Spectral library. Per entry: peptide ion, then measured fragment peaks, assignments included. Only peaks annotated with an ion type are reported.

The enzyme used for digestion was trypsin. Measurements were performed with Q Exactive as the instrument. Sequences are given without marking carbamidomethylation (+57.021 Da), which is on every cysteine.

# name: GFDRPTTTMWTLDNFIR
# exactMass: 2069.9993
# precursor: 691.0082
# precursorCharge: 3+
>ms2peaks
159.0919 | 53 <immonium W> / 175.1192 | 24 <y1> / 177.1028 | 6 <a2> / 187.1443 | 10 <internal-TL-CO> / 201.1235 | 7 <internal-LD-CO> / 215.1391 | 3 <internal-TL>
229.1191 | 3 <internal-LD> / 230.0775 | 6 <internal-DN> / 271.1772 | 4 <y2-NH3> / 288.2039 | 6 <y2> / 343.1621 | 5 <internal-LDN> / 377.1465 | 4 <internal-DNF>
435.2718 | 7 <y3> / 476.2260 | 11 <b4> / 532.2901 | 7 <y4-NH3> / 549.3156 | 73 <y4> / 664.3428 | 77 <y5> / 674.3305 | 7 <b6>
757.3647 | 9 <b7-H2O> / 760.3988 | 3 <y6-NH3> / 777.4268 | 80 <y6> / 848.4231 | 18 <a8> / 858.4110 | 32 <b8-H2O> / 876.4230 | 56 <b8>
878.4760 | 100 <y7> / 979.4687 | 62 <a9> / 1007.4610 | 82 <b9> / 1047.5349 | 3 <y8-NH3> / 1064.5554 | 63 <y8> / 1165.5454 | 22 <a10>
1193.5360 | 6 <b10> / 1276.5869 | 10 <b11-H2O>
//
Certainty: 0.99

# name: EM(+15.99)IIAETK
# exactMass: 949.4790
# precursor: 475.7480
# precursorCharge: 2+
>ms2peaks
102.0542 | 22 <a1> / 129.1024 | 47 <y1-H2O> / 130.0867 | 27 <y1-NH3> / 147.1132 | 34 <y1> / 173.0919 | 5 <internal-AE-CO> / 185.1285 | 9 <internal-IA>
199.1808 | 21 <internal-II-CO> / 201.0872 | 20 <internal-AE> / 213.0875 | 22 <b2-CH4SO> / 227.1758 | 11 <internal-II> / 230.1502 | 22 <y2-H2O> / 248.1605 | 100 <y2>
259.0751 | 90 <b2-H2O> / 277.0850 | 26 <b2> / 284.1240 | 4 <internal-AET-H2O> / 298.2125 | 7 <internal-IIA> / 302.1364 | 7 <internal-AET> / 314.1711 | 7 <internal-IAE>
359.1928 | 34 <y3-H2O> / 372.1606 | 14 <b3-H2O> / 377.2030 | 18 <y3> / 415.2204 | 4 <internal-IAET> / 430.2314 | 6 <y4-H2O> / 448.2398 | 84 <y4>
561.3234 | 42 <y5> / 656.3980 | 9 <y6-H2O> / 674.4066 | 36 <y6>
//
Certainty: 0.99

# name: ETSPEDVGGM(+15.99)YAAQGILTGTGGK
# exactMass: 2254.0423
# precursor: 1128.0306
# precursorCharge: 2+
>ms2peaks
199.1084 | 3 <internal-PE-CO> / 204.1344 | 5 <y2> / 213.0874 | 5 <b2-H2O> / 227.1032 | 16 <internal-PE> / 261.1569 | 21 <y3> / 296.1250 | 4 <internal-SPE-H2O>
314.1357 | 4 <internal-SPE> / 342.1305 | 97 <internal-PED> / 361.1546 | 3 <internal-VGGM(+15.99)> / 362.2050 | 22 <y4> / 419.2256 | 47 <y5> / 429.1639 | 21 <internal-SPED>
441.2001 | 20 <internal-PEDV> / 498.2223 | 5 <internal-PEDVG> / 502.2643 | 5 <y6-H2O> / 520.2732 | 70 <y6> / 526.2159 | 9 <b5-H2O> / 633.3588 | 69 <y7>
641.2458 | 21 <b6-H2O> / 740.3138 | 12 <b7-H2O> / 746.4417 | 8 <y8> / 785.4538 | 5 <y9-H2O> / 803.4637 | 84 <y9> / 914.4930 | 22 <y10-NH3>
931.5197 | 26 <y10> / 1002.5605 | 69 <y11> / 1073.5995 | 48 <y12> / 1236.6609 | 30 <y13> / 1376.7158 | 17 <y15-CH4SO> / 1433.7429 | 100 <y16-CH4SO>
1440.7085 | 19 <y15> / 1497.7402 | 95 <y16> / 1937.9333 | 21 <y20>
//
Certainty: 0.99

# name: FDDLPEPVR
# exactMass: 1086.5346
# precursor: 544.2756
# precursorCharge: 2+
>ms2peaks
84.0452 | 2 <immonium E-H2O> / 86.0972 | 56 <immonium L/I> / 120.0813 | 51 <immonium F> / 169.1339 | 3 <internal-PV-CO> / 175.1193 | 10 <y1> / 197.1284 | 3 <internal-PV>
199.1082 | 2 <internal-PE-CO> / 227.1031 | 4 <internal-PE> / 231.0618 | 1 <internal-DD> / 235.1080 | 10 <a2> / 263.1031 | 14 <b2> / 354.2144 | 10 <y3-NH3>
360.1196 | 1 <b3-H2O> / 371.2406 | 20 <y3> / 378.1303 | 46 <b3> / 500.2841 | 3 <y4> / 580.3089 | 4 <y5-NH3> / 597.3362 | 100 <y5>
710.4202 | 22 <y6> / 825.4479 | 18 <y7> / 940.4764 | 8 <y8>
//
Certainty: 0.99

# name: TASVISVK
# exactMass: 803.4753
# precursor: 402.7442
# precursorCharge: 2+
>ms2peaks
130.0859 | 16 <y1-NH3> / 141.0651 | 4 <internal-AS-H2O> / 145.0966 | 100 <a2> / 147.1125 | 39 <y1> / 159.0762 | 5 <internal-AS> / 159.1124 | 20 <internal-SV-CO>
173.0916 | 23 <b2> / 173.1281 | 36 <internal-IS-CO> / 187.1072 | 17 <internal-SV> / 201.1231 | 35 <internal-IS> / 215.1386 | 8 <y4-NH3²⁺> / 242.1126 | 5 <b3-H2O>
246.1794 | 12 <y2> / 282.1792 | 7 <internal-SVI-H2O> / 300.1905 | 9 <internal-SVI> / 333.2122 | 27 <y3> / 387.2242 | 8 <internal-SVIS> / 446.2965 | 22 <y4>
545.3627 | 5 <y5> / 632.3947 | 27 <y6> / 703.4337 | 4 <y7>
//
Certainty: 0.99

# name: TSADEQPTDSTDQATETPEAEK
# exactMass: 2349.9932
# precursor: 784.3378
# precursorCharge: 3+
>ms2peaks
171.0755 | 16 <b2-H2O> / 187.0718 | 5 <internal-AD> / 189.0875 | 8 <b2> / 199.1079 | 7 <internal-PT> / 217.0822 | 7 <internal-TD> / 227.1028 | 12 <internal-PE>
242.1137 | 10 <b3-H2O> / 244.0933 | 4 <internal-DQ> / 245.0773 | 7 <internal-DE> / 258.1453 | 6 <y2-H2O> / 274.1051 | 4 <internal-SAD> / 298.1405 | 8 <internal-PEA>
314.1361 | 21 <internal-PTD> / 316.1144 | 5 <internal-ADE> / 347.1927 | 26 <y3> / 355.1274 | 4 <internal-DEQ-H2O> / 373.1357 | 5 <internal-DEQ> / 375.1518 | 15 <b4>
401.1668 | 6 <internal-PTDS> / 427.1851 | 8 <internal-PEAE> / 444.1759 | 7 <internal-ADEQ> / 486.1845 | 7 <b5-H2O> / 504.1923 | 8 <b5> / 555.2797 | 5 <y5-H2O>
573.2894 | 100 <y5> / 614.2424 | 17 <b6-H2O> / 617.2451 | 23 <internal-PTDSTD> / 632.2546 | 21 <b6> / 656.3313 | 4 <y6-H2O> / 674.3365 | 59 <y6>
803.3826 | 24 <y7> / 830.3577 | 5 <b8> / 904.4263 | 77 <y8> / 975.4651 | 62 <y9>
//
Certainty: 0.99